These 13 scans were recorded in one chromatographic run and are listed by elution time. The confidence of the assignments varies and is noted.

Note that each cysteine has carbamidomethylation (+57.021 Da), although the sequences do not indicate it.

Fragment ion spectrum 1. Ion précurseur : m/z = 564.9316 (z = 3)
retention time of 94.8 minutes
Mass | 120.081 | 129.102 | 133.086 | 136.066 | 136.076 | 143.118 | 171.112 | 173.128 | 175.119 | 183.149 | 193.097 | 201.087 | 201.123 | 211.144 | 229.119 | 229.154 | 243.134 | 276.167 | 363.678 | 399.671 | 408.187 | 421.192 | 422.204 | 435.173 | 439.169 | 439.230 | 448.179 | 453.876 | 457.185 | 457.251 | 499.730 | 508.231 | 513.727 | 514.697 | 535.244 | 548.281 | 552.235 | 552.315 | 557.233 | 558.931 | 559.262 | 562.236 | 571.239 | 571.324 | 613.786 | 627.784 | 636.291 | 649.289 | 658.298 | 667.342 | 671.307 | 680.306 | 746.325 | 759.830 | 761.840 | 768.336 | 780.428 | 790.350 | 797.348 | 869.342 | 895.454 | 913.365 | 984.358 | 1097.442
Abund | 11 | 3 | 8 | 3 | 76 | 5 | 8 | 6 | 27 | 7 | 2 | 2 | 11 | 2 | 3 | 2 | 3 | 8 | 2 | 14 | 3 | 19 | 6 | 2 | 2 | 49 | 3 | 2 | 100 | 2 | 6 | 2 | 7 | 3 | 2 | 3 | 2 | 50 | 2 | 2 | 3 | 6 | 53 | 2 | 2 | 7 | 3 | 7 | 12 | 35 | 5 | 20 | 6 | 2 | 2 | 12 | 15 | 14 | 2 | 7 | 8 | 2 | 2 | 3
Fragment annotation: 175.119 (y1), 276.167 (y2), 439.230 (y3), 552.315 (y4), 667.342 (y5), 780.428 (y6), 895.454 (y7), 680.306 (y11²⁺), 453.876 (y11³⁺), 761.840 (y12²⁺), 508.231 (y12³⁺), 790.350 (y13²⁺), 171.112 (b2), 913.365 (b8), 422.204 (y3-NH3), 671.307 (y11-H2O²⁺), 143.118 (a2), 558.931 (p-H2O³⁺), 559.262 (p-NH3³⁺), 183.149 (int. PI-CO), 201.123 (int. DL-CO), 211.144 (int. PI), 229.119 (int. DL), 136.076 (Y immonium)
Call: LGYPITDDLDIYTR and a calcium ion in place of two protons (+37.947 Da), position not fixed by the fragments
Conf.: highly likely, 90%
Other candidates: none

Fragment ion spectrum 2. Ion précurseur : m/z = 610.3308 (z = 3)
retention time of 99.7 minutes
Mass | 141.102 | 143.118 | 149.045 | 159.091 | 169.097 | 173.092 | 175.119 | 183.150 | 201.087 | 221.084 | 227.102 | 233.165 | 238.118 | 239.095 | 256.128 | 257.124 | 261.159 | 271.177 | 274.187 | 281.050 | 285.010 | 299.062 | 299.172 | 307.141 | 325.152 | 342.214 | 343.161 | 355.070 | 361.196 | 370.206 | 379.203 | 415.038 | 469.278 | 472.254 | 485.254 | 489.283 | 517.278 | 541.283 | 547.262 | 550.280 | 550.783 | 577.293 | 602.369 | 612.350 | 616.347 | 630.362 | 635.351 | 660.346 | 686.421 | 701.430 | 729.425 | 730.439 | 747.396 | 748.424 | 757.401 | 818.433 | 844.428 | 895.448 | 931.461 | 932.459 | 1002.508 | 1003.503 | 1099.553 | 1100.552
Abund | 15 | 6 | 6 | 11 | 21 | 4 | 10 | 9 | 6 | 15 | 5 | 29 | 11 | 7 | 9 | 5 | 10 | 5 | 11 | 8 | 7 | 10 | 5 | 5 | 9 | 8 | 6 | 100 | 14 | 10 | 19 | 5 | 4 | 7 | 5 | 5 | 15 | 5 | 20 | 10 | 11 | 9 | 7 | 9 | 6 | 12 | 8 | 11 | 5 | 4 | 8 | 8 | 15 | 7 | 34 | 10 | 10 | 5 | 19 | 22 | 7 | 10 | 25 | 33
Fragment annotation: 175.119 (y1), 361.196 (y2), 547.262 (y4), 660.346 (y5), 757.401 (y6), 379.203 (y6²⁺), 844.428 (y7), 931.461 (y8), 1002.508 (y9), 1099.553 (y10), 550.280 (y10²⁺), 261.159 (b2), 517.278 (b6), 630.362 (b7), 729.425 (b8), 612.350 (b7-H2O), 233.165 (a2), 489.283 (a6), 602.369 (a7), 701.430 (a8), 238.118 (int. PAS-H2O), 256.128 (int. PAS), 257.124 (int. AGAG), 299.172 (int. GAGI), 343.161 (int. PASS), 159.091 (W immonium), 550.783 (y10²⁺ iso1), 932.459 (y8 iso1), 1003.503 (y9 iso1), 1100.552 (y10 iso1)
Call: LFAGAGIVPASSPLGEWR isolated at M+1
Conf.: almost certain, 99%
Other candidates: none

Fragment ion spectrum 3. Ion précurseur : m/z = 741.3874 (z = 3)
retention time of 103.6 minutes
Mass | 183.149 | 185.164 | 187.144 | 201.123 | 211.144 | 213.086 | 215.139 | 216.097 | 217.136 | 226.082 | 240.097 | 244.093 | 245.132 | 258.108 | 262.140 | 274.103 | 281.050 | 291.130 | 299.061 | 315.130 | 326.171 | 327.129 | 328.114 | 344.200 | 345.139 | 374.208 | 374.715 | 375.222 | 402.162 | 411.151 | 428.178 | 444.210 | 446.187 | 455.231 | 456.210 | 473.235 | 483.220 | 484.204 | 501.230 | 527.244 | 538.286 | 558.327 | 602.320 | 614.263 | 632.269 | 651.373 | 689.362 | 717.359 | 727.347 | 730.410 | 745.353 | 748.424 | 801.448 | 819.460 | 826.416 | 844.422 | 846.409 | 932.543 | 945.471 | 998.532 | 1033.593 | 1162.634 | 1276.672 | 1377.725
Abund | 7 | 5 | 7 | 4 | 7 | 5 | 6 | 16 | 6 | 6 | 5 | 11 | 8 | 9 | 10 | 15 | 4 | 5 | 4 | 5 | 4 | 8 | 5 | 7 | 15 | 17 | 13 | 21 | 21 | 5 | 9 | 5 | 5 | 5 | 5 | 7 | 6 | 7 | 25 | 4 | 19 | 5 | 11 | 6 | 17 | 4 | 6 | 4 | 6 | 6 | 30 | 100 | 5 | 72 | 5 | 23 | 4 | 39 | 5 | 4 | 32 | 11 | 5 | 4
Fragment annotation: 262.140 (y2), 375.222 (y3), 538.286 (y4), 651.373 (y5), 748.424 (y6), 374.715 (y6²⁺), 819.460 (y7), 932.543 (y8), 1033.593 (y9), 1162.634 (y10), 1276.672 (y11), 1377.725 (y12), 689.362 (y12²⁺), 274.103 (b3), 402.162 (b4), 501.230 (b5), 632.269 (b6), 745.353 (b7), 844.422 (b8), 945.471 (b9), 730.410 (y6-H2O), 801.448 (y7-H2O), 483.220 (b5-H2O), 484.204 (b5-NH3), 614.263 (b6-H2O), 727.347 (b7-H2O), 826.416 (b8-H2O), 473.235 (a5), 717.359 (a7), 183.149 (int. PL-CO), 187.144 (int. TL-CO), 201.123 (int. VT), 211.144 (int. PL), 215.139 (int. TL), 216.097 (int. TN), 217.136 (int. ML-CO), 226.082 (int. NE-H2O), 240.097 (int. EQ-H2O), 244.093 (int. NE), 245.132 (int. ML), 258.108 (int. EQ), 315.130 (int. GEQ), 327.129 (int. TNE-H2O), 344.200 (int. VML), 345.139 (int. TNE), 374.208 (int. PLY), 444.210 (int. VTNE), 446.187 (int. TNET), 602.320 (int. PLYLD)
Call: SGEQVMLVTNETLAPLYLDK isolated at M+1
Conf.: almost certain, 99%
Other candidates: none

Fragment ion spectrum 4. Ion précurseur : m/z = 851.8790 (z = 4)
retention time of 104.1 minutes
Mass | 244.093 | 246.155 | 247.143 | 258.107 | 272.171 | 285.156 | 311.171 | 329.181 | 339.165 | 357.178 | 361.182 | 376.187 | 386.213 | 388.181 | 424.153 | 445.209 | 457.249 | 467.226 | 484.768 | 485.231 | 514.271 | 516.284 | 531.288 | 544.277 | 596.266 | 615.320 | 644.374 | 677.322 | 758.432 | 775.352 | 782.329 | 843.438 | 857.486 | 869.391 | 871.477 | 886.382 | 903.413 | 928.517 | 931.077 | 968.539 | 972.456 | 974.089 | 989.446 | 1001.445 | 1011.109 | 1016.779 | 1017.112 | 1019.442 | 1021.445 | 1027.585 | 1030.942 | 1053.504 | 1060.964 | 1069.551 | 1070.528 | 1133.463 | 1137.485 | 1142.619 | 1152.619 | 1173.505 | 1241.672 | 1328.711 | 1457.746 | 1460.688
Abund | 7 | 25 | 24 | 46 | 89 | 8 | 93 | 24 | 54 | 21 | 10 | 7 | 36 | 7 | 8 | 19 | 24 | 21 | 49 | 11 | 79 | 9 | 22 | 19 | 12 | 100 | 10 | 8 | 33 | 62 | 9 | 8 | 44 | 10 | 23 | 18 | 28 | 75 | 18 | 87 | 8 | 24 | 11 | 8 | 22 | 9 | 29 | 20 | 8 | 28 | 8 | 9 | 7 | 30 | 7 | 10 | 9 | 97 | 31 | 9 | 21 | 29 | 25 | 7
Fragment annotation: 272.171 (y2), 386.213 (y3), 457.249 (y4), 514.271 (y5), 615.320 (y6), 775.352 (y7), 388.181 (y7²⁺), 903.413 (y8), 1133.463 (y10), 1030.942 (y18²⁺), 1137.485 (y20²⁺), 782.329 (y21³⁺), 931.077 (y25³⁺), 974.089 (y26³⁺), 1016.779 (y27³⁺), 258.107 (b3), 357.178 (b4), 485.231 (b5), 886.382 (y8-NH3), 339.165 (b4-H2O), 467.226 (b5-H2O), 596.266 (b6-H2O), 329.181 (a4), 244.093 (int. DQ), 285.156 (int. GVQ), 376.187 (int. DFL), 1017.112 (y27³⁺ iso1)
Call: EAGVQEADFLANVDKLSEDAFDDQCTGANPR with a sodium ion in place of a proton (+21.982 Da); the site is not settled
Conf.: highly likely, 90%
Other candidates: none

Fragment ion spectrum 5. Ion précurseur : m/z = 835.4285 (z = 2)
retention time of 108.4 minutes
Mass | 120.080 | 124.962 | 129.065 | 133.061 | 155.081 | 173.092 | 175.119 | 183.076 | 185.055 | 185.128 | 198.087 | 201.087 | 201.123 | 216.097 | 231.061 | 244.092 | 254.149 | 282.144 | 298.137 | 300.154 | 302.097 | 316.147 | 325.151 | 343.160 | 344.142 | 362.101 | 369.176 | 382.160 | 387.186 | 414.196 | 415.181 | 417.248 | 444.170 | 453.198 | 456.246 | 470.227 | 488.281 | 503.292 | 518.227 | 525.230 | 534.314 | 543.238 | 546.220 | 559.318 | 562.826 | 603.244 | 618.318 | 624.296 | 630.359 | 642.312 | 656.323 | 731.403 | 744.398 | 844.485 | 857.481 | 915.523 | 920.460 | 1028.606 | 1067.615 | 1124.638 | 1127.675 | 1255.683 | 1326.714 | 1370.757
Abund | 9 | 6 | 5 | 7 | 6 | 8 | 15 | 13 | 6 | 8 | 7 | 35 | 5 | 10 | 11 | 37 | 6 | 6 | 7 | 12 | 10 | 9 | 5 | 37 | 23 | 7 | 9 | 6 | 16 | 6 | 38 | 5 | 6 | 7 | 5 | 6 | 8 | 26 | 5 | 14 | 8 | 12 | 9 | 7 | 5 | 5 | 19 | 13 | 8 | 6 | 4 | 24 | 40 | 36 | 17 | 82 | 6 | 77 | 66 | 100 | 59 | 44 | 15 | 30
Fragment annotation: 175.119 (y1), 417.248 (y3), 488.281 (y4), 559.318 (y5), 630.359 (y6), 744.398 (y7), 857.481 (y8), 1067.615 (y10), 534.314 (y10²⁺), 1124.638 (y11), 562.826 (y11²⁺), 1255.683 (y12), 1326.714 (y13), 231.061 (b2), 344.142 (b3), 415.181 (b4), 546.220 (b5), 603.244 (b6), 316.147 (a3), 387.186 (a4), 518.227 (a5), 300.154 (int. DIA)
Call: N[+0.9840]DIAMGPLINAAALER
Conf.: almost certain, 98%
Other candidates: none

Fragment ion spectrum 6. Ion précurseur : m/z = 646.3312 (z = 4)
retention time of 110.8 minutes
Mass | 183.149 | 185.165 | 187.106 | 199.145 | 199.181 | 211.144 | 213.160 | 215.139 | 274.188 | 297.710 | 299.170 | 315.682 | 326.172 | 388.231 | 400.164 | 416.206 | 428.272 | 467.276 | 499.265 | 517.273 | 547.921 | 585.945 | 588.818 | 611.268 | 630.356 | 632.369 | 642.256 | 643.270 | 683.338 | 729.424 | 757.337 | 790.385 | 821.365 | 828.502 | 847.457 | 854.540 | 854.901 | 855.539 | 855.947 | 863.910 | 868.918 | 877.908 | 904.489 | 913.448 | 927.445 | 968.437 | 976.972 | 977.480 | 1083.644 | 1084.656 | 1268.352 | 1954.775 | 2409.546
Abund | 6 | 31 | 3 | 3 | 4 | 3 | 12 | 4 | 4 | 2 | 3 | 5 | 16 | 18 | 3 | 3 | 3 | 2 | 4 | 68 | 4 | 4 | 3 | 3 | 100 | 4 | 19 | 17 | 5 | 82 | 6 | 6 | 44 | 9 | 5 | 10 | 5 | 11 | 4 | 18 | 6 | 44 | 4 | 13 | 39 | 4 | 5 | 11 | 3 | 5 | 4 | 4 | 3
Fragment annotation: 274.188 (y2), 388.231 (y3), 517.273 (y4), 630.356 (y5), 315.682 (y5²⁺), 729.424 (y6), 683.338 (y12²⁺), 790.385 (y14²⁺), 213.160 (b2), 847.457 (b7), 821.365 (b15²⁺), 877.908 (b16²⁺), 927.445 (b17²⁺), 976.972 (b18²⁺), 499.265 (y4-H2O), 185.165 (a2), 199.145 (int. VV), 977.480 (b18²⁺ iso1)
Call: LVKDYLDGVDVAEGELVVLENVR and a calcium ion in place of two protons (+37.947 Da), position not fixed by the fragments
Conf.: highly likely, 90%
Other candidates: none

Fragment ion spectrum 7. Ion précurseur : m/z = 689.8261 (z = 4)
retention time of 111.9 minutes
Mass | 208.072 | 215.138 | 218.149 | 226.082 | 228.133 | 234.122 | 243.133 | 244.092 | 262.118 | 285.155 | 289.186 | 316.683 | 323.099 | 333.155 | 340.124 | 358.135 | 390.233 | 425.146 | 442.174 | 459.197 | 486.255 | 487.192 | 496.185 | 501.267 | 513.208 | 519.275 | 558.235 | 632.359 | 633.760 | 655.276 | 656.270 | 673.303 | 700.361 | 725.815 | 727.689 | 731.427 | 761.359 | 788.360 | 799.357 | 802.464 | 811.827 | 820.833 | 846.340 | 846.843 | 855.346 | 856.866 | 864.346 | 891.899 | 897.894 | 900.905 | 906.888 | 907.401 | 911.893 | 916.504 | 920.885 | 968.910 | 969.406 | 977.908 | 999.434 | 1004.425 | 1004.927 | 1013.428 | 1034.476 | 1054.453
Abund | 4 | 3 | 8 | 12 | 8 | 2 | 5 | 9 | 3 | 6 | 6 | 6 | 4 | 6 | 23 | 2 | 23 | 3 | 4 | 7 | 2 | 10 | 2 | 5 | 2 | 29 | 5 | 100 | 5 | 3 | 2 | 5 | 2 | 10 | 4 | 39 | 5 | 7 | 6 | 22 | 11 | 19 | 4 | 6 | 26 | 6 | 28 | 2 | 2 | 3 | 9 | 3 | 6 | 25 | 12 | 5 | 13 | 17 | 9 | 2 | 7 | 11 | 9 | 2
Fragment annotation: 218.149 (y2), 289.186 (y3), 390.233 (y4), 519.275 (y5), 632.359 (y6), 316.683 (y6²⁺), 731.427 (y7), 802.464 (y8), 916.504 (y9), 900.905 (y17²⁺), 1034.476 (y20²⁺), 244.092 (b2), 358.135 (b3), 501.267 (y5-H2O), 891.899 (y17-H2O²⁺), 226.082 (b2-H2O), 340.124 (b3-H2O), 487.192 (b4-H2O), 215.138 (int. LE-CO), 228.133 (int. IN), 234.122 (int. NF-CO), 243.133 (int. LE), 262.118 (int. NF), 285.155 (int. AVN), 333.155 (int. NFA)
Call: ENNFALPAVNCVGTDSINAVLETAAK, carrying a calcium ion in place of two protons (+37.947 Da) at an undetermined site
Conf.: about even, 40%
Other candidates: none

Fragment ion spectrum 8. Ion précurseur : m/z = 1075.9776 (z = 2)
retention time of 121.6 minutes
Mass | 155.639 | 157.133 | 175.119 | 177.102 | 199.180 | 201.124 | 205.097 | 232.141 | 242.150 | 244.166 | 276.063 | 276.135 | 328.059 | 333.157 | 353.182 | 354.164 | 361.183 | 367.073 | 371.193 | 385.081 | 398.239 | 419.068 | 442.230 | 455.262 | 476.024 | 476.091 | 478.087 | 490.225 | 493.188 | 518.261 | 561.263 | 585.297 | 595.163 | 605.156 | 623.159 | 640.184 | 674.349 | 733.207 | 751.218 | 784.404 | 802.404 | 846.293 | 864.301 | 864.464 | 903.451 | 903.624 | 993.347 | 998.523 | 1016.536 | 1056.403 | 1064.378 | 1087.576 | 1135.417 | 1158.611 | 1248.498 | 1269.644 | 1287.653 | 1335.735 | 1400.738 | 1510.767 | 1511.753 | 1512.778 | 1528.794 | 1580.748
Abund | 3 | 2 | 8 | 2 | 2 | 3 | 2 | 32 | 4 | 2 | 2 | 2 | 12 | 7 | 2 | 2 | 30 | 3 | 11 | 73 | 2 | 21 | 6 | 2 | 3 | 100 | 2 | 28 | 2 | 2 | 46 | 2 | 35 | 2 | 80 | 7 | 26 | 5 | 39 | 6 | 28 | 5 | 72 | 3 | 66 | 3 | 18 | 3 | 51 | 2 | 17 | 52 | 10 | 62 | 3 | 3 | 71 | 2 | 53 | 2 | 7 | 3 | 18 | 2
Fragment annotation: nothing assigned
Call: no reliable match

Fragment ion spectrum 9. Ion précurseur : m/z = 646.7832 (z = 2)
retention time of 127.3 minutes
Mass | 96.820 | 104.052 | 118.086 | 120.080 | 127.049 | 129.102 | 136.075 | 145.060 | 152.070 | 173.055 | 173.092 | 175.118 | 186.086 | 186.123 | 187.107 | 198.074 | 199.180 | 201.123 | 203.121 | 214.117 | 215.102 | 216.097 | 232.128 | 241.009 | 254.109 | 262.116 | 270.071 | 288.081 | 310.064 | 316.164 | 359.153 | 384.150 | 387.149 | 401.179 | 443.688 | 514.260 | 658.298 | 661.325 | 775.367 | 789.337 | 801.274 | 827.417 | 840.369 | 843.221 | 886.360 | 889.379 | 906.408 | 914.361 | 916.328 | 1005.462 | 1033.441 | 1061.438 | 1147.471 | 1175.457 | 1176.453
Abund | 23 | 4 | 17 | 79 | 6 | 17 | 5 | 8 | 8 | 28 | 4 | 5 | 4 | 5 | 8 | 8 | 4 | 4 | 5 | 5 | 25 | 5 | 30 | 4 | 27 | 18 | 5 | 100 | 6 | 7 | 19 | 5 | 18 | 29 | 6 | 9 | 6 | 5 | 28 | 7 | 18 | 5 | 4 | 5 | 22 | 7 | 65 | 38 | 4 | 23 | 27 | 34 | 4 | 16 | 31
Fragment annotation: nothing assigned
Call: unassigned

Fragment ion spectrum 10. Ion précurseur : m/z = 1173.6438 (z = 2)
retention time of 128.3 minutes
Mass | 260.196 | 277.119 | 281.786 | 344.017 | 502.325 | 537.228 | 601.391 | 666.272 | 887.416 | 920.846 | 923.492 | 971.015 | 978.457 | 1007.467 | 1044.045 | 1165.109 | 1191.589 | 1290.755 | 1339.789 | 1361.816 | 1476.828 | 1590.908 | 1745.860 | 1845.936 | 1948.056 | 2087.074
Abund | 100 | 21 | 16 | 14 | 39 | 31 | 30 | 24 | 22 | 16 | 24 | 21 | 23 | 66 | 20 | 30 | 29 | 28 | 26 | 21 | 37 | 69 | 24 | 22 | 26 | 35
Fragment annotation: 260.196 (y2), 502.325 (y4), 601.391 (y5), 537.228 (b6), 666.272 (b7), 1007.467 (b10), 1191.589 (b12), 2087.074 (b20)
Call: AGTGIDELLDAILLQAEVLELK with a sodium ion in place of a proton (+21.982 Da); the site is not settled
Conf.: about even, 40%
Other candidates: none

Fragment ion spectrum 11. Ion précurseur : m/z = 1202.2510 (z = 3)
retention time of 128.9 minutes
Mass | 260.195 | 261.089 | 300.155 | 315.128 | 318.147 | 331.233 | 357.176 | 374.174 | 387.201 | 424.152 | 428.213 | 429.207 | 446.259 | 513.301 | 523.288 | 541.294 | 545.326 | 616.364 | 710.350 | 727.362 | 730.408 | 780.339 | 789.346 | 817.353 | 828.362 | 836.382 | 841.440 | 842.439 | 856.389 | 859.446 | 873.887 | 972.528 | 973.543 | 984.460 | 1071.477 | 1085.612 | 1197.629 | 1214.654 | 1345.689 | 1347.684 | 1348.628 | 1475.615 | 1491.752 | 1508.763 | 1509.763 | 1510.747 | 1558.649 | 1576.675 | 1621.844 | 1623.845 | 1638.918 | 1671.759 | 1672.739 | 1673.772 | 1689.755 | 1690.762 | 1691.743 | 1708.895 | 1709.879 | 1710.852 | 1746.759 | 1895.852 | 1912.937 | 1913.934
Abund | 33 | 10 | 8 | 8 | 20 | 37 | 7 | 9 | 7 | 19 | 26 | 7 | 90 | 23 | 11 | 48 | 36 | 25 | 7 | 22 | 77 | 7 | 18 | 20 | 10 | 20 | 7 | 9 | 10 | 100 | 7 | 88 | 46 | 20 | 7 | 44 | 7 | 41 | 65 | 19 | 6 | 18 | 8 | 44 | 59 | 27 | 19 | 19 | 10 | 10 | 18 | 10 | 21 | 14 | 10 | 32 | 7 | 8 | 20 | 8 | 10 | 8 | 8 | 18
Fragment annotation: 260.195 (y2), 331.233 (y3), 446.259 (y4), 545.326 (y5), 616.364 (y6), 730.408 (y7), 859.446 (y8), 972.528 (y9), 1085.612 (y10), 1214.654 (y11), 1345.689 (y12), 1508.763 (y13), 1621.844 (y14), 1708.895 (y15), 1912.937 (y17), 315.128 (b4), 428.213 (b5), 541.294 (b6), 727.362 (b8), 856.389 (b9), 984.460 (b10), 1071.477 (b11), 1475.615 (b15), 1576.675 (b16), 1689.755 (b17), 1746.759 (b18), 841.440 (y8-H2O), 1197.629 (y11-NH3), 1491.752 (y13-NH3), 523.288 (b6-H2O), 1558.649 (b16-H2O), 1671.759 (b17-H2O), 1672.739 (b17-NH3), 513.301 (a6), 261.089 (int. ME), 300.155 (int. GEL), 357.176 (int. LEN), 374.174 (int. MEL), 424.152 (int. YME), 842.439 (y8-H2O iso1), 1509.763 (y13 iso1), 1690.762 (b17 iso1), 1913.934 (y17 iso1)
Call: GAGELLGEEQSGSMETIGFSLYMELLENAVDALK isolated at M+3
Conf.: almost certain, 99%
Other candidates: none

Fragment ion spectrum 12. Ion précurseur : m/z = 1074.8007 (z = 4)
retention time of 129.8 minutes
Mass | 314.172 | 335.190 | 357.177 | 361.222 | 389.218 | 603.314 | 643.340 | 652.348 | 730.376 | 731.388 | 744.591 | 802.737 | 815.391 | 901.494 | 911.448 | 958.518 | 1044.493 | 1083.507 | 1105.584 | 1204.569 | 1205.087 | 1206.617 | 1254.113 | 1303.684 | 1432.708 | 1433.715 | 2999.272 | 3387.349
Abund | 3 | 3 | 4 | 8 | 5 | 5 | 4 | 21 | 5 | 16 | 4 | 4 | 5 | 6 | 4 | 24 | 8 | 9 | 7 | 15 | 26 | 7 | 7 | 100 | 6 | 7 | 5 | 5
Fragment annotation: 731.388 (y6), 901.494 (y8), 958.518 (y9), 1105.584 (y10), 1303.684 (y12), 652.348 (y12²⁺), 1432.708 (y13), 389.218 (b4), 603.314 (b6), 1206.617 (b11), 1083.507 (b19²⁺), 1204.569 (b21²⁺), 1254.113 (b22²⁺), 643.340 (y12-H2O²⁺), 361.222 (a4), 314.172 (int. ALE), 357.177 (int. NLE), 730.376 (int. PDKFIE), 1433.715 (y13 iso1)
Call: FAGIDVFDIEVDELDPDKFIEVVAALEPTFGGINLEDIK isolated at M+3
Conf.: highly likely, 90%
Other candidates: none

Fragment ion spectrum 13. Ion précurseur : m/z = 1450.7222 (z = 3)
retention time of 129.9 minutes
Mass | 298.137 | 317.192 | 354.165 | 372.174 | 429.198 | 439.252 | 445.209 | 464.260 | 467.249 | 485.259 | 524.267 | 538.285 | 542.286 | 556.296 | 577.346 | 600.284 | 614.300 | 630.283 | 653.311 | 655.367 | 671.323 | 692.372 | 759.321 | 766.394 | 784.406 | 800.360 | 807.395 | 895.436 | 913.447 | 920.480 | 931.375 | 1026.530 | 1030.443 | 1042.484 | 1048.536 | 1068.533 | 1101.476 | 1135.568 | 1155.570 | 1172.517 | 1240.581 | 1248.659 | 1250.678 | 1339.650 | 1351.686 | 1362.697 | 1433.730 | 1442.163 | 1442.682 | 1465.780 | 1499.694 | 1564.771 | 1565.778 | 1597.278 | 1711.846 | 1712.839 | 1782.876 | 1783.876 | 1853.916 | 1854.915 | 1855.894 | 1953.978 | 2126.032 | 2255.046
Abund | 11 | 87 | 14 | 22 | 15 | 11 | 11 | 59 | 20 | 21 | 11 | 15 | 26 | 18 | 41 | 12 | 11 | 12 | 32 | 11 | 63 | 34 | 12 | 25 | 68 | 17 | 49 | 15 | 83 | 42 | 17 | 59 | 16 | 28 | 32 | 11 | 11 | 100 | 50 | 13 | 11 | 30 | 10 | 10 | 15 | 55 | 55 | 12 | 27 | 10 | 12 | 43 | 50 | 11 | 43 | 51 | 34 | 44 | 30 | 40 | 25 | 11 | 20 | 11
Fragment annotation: 317.192 (y3), 464.260 (y4), 577.346 (y5), 692.372 (y6), 807.395 (y7), 920.480 (y8), 1048.536 (y9), 1135.568 (y10), 1248.659 (y11), 1362.697 (y12), 1433.730 (y13), 1564.771 (y14), 1711.846 (y15), 1782.876 (y16), 1853.916 (y17), 372.174 (b3), 485.259 (b4), 556.296 (b5), 671.323 (b6), 784.406 (b7), 913.447 (b8), 1026.530 (b9), 1155.570 (b10), 1351.686 (b12), 354.165 (b3-H2O), 467.249 (b4-H2O), 538.285 (b5-H2O), 653.311 (b6-H2O), 766.394 (b7-H2O), 895.436 (b8-H2O), 298.137 (int. PAE), 429.198 (int. ELAD), 439.252 (int. IEPV), 445.209 (int. PAEF), 630.283 (int. PAEFNA), 1565.778 (y14 iso1), 1712.839 (y15 iso1), 1783.876 (y16 iso1), 1854.915 (y17 iso1)
Call: ELELADIEIEPVLPAEFNAEGDVAAFMANLSQLDDLFAAR isolated at M+3
Conf.: highly likely, 90%
Other candidates: ELELADIEIEPVLPAEFN[+0.9840]AEGDVAAFMANLSQLDDLFAAR isolated at M+2 (less likely, 10%)
Deamidation and a 13C precursor both add about 1 Da.

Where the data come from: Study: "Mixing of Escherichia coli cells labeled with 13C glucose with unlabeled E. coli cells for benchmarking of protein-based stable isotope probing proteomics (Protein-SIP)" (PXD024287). The sample derives from Escherichia coli. Sample details: strain: K-12; material: cell pellet; medium: M9 minimal medium with glucose. Proteolysis was carried out with trypsin. Spectra were recorded on Q Exactive Plus using HCD fragmentation.